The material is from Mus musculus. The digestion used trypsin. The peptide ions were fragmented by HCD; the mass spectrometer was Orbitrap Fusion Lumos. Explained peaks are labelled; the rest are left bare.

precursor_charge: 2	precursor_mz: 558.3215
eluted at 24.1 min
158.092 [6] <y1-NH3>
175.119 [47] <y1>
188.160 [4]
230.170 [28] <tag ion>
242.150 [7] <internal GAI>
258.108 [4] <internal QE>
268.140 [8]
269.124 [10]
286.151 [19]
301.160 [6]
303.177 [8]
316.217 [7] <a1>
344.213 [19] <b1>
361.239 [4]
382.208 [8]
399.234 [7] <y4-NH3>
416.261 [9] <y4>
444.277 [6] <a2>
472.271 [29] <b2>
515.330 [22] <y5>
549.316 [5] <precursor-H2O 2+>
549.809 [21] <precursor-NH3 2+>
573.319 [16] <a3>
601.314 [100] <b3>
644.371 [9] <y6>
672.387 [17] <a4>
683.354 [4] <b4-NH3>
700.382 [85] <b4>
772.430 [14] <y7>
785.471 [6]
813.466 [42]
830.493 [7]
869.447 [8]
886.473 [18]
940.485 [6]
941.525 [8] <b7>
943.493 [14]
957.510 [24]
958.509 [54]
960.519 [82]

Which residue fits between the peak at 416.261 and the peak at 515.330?
The residue matching the gap of 99.069 is valine (V), residue mass 99.068.

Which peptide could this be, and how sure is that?
1) [TMT6plex]-NQEVGAIR, high